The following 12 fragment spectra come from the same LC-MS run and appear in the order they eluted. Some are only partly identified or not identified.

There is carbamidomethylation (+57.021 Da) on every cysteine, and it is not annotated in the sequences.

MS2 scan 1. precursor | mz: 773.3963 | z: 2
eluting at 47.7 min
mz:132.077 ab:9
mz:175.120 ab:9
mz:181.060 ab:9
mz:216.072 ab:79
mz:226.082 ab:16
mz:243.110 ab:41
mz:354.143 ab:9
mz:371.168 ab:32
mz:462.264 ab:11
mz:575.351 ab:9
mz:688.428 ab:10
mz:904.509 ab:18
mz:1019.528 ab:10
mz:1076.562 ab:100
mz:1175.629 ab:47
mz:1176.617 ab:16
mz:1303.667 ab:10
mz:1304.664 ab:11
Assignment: QIPMEATCQALKR
Chance of being right: 50%
Neutral mass: 1544.778 Da
Assignments: y1+ (175.120), y9+ (1076.562), y11+ (1304.664)

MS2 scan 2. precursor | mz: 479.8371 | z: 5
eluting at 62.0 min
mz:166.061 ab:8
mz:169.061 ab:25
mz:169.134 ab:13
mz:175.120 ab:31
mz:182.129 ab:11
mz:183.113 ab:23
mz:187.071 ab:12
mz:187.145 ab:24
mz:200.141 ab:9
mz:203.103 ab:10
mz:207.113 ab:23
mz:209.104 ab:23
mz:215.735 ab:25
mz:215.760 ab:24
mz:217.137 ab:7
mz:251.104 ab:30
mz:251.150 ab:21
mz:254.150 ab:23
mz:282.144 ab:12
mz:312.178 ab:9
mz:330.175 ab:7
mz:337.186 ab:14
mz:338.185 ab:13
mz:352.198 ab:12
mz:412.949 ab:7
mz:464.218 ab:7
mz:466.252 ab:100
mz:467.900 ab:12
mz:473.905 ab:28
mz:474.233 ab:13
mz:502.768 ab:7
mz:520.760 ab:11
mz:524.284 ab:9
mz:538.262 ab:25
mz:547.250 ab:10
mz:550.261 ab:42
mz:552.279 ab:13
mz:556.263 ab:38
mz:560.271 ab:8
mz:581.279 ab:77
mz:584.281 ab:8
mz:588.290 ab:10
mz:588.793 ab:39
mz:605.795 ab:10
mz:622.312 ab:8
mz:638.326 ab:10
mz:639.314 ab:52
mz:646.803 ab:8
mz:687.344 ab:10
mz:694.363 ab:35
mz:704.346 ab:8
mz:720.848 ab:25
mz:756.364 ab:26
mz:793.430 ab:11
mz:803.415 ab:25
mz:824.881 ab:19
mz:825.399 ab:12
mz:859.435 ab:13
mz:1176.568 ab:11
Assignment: no confident match
Neutral mass: 2394.149 Da

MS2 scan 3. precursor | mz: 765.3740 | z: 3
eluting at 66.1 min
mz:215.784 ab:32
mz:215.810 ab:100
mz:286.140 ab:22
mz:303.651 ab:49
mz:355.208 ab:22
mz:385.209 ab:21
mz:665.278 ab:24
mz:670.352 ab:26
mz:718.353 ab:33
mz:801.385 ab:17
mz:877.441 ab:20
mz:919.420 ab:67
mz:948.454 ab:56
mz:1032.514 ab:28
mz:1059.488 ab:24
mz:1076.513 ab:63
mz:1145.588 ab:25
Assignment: TPHEEAVLNNIQFMESVHAK
Chance of being right: 90%
Theoretical neutral mass: 2293.1161 Da | Explained intensity: 40% | Source protein: Ribonucleoside-diphosphate reductase subunit beta (nrdF, A0AAX1K4Q9) | Location: 83-102 | Protein's organism: Streptococcus mutans | Neutral mass: 2293.100 Da | Order not fixed by the main ion series: T1-A6, V7-L8, N9-I11, E15-V17, H18-K20
Assignments: y3+ (355.208), b6+ (665.278), y6+ (670.352), y7+ (801.385), b8+ (877.441), y8+ (948.454), y9-NH3+ (1059.488), y9+ (1076.513)

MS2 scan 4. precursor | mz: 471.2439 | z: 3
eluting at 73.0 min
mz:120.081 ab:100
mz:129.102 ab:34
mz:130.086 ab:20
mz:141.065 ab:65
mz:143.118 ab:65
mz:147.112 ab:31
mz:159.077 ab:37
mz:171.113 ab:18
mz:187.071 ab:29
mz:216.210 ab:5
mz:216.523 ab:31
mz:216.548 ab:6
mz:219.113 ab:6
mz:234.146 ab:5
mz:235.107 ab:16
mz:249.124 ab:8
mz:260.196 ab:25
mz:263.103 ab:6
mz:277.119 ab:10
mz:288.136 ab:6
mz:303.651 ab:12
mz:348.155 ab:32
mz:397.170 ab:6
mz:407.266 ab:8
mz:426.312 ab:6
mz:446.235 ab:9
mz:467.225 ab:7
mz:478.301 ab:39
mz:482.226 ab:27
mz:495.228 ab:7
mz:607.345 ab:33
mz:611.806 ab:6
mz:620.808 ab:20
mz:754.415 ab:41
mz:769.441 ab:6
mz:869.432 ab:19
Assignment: unidentified
Neutral mass: 1410.710 Da

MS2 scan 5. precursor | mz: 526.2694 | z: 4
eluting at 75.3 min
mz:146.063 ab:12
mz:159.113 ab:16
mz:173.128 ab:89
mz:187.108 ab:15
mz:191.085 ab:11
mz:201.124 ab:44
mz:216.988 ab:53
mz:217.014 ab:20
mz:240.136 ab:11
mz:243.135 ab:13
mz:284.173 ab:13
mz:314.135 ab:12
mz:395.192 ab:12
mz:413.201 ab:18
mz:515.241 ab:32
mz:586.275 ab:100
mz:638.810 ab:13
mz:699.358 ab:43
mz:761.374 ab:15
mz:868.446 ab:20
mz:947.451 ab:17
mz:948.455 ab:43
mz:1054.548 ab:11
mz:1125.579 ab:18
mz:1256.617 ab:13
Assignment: MSVVVRPSDVDAFIAACHK
Chance of being right: 80%
Alternative assignments: M(ox)AVVVRPSDVDAFIAACHK (prob. 10%)
Another sequence also explains some of the peaks.
Neutral mass: 2101.048 Da
Assignments, taking the likeliest candidate: a2+ (191.085), y2+ (284.173), y4+ (515.241), y5+ (586.275), y6+ (699.358), b12+ (1256.617)

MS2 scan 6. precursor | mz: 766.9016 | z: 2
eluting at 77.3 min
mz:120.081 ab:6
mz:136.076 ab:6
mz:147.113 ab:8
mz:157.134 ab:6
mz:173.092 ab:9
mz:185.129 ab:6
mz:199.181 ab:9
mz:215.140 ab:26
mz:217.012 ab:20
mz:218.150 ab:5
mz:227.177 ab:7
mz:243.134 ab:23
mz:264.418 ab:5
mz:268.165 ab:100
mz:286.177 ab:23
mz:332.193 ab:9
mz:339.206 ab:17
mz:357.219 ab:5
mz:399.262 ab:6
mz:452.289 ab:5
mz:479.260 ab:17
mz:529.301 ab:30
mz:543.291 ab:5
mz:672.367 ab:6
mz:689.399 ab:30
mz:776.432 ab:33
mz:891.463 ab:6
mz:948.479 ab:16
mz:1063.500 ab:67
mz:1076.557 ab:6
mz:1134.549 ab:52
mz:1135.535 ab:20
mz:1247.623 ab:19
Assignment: no peptide assigned
Neutral mass: 1531.789 Da

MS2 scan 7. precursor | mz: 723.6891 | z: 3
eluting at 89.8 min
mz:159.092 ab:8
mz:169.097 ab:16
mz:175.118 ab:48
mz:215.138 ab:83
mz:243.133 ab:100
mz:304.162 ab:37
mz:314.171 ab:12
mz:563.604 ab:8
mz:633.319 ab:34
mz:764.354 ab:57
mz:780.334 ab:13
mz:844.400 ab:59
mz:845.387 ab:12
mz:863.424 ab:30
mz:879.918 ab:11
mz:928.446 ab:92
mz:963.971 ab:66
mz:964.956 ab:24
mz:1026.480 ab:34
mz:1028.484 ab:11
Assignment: no reliable match
Neutral mass: 2168.045 Da

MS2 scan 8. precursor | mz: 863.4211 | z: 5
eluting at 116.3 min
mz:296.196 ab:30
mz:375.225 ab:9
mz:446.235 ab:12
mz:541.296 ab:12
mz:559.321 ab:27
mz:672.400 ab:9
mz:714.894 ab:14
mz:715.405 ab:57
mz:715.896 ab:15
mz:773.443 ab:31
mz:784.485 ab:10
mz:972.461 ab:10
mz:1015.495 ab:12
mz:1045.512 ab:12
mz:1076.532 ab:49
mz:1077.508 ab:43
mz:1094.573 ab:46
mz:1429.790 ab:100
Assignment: no reliable match
Neutral mass: 4312.069 Da

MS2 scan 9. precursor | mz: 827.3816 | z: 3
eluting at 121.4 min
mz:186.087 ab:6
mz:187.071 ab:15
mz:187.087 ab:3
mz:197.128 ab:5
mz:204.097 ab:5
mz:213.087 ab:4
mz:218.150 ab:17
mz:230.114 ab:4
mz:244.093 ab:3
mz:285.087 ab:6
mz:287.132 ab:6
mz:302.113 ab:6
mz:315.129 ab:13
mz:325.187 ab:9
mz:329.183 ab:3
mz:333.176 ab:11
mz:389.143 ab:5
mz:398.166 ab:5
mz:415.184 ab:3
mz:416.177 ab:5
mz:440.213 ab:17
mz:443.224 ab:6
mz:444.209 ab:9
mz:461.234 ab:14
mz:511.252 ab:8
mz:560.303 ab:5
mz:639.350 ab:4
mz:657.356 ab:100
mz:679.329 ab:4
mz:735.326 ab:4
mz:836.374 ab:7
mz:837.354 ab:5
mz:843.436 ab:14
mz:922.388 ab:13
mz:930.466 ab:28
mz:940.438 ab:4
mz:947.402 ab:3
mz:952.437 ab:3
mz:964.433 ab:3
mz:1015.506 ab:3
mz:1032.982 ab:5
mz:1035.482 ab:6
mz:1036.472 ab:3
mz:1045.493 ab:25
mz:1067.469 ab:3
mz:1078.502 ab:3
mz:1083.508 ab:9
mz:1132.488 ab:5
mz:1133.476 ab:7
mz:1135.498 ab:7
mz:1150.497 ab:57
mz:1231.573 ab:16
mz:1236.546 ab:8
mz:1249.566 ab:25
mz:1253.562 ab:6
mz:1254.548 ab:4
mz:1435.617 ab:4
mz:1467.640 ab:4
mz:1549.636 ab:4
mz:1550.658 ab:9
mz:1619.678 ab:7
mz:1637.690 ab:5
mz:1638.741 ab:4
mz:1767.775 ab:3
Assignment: no reliable match
Neutral mass: 2479.123 Da

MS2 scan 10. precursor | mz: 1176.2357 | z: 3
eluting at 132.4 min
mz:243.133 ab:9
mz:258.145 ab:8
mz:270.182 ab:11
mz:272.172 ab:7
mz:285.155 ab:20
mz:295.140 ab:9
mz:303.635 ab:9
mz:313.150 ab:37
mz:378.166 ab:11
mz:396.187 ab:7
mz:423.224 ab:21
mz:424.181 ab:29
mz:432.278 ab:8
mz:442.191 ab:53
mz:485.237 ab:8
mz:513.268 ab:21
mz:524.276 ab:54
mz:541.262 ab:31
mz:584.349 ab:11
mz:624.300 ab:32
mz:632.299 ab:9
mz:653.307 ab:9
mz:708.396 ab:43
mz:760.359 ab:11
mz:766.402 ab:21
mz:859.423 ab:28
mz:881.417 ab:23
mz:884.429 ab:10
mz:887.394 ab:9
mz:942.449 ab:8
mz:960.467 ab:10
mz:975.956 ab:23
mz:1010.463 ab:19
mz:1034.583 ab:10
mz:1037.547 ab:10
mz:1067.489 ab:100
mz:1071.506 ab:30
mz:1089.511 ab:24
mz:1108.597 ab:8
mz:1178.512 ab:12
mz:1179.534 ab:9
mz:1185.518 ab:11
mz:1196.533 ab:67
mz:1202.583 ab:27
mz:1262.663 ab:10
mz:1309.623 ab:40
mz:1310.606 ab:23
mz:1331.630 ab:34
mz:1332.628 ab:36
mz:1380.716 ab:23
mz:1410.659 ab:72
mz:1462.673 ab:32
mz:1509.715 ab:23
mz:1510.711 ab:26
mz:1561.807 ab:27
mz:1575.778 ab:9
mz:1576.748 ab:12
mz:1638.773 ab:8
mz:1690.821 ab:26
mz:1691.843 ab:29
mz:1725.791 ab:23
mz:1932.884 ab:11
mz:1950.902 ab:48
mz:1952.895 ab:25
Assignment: unknown
Neutral mass: 3525.685 Da

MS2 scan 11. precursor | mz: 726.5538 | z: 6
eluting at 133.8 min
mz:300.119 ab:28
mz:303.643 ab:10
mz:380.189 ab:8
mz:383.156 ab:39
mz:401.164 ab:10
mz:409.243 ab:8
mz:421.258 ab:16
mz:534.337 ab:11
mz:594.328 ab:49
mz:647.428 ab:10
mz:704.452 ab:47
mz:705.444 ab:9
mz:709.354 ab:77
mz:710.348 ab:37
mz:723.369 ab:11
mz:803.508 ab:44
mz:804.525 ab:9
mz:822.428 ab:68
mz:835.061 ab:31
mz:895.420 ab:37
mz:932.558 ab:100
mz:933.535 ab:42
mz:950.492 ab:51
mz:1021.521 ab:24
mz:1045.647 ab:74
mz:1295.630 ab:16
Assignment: unassigned
Neutral mass: 4353.279 Da

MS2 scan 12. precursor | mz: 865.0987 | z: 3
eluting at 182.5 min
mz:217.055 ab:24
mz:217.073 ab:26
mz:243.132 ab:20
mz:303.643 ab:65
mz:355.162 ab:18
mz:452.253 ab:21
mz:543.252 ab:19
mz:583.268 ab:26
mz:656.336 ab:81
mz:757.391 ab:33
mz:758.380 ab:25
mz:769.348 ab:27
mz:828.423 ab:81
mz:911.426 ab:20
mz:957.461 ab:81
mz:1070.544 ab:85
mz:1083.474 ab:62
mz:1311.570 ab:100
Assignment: not identified
Neutral mass: 2592.274 Da

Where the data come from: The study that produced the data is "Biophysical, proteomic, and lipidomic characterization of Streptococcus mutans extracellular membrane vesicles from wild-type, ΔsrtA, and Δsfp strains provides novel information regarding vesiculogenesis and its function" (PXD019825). The sample originates from Streptococcus mutans serotype C. Conditions of this sample: material: cytoplasmic membrane; medium: Terleckyj defined medium; genotype: sfp deletion. The proteins had been digested by trypsin. The instrument used was Q Exactive HF.